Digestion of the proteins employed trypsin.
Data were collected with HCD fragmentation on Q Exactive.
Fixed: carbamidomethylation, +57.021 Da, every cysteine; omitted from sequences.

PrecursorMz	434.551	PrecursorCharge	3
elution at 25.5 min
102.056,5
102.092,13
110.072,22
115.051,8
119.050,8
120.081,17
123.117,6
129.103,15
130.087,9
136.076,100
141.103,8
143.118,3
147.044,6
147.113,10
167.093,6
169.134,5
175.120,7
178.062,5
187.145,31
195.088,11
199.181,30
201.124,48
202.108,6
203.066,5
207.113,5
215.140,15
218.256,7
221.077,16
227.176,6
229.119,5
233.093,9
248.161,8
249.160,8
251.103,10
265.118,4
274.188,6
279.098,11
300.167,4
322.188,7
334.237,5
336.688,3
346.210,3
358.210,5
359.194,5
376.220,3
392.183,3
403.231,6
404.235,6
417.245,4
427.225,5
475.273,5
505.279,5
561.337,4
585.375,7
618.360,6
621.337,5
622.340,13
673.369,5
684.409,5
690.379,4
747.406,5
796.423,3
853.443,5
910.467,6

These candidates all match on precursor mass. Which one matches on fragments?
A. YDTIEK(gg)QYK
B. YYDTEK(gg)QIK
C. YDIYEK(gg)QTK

Option C, YDIYEK(gg)QTK.

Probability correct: 99%
Annotation: 147.113 y1 | 248.161 y2 | 376.220 y3 | 618.360 y4 | 747.406 y5 | 910.467 y6 | 279.098 b2 | 392.183 b3 | 129.103 y1-H2O | 130.087 y1-NH3 | 358.210 y3-H2O | 359.194 y3-NH3 | 251.103 a2 | 102.056 E immonium | 136.076 Y immonium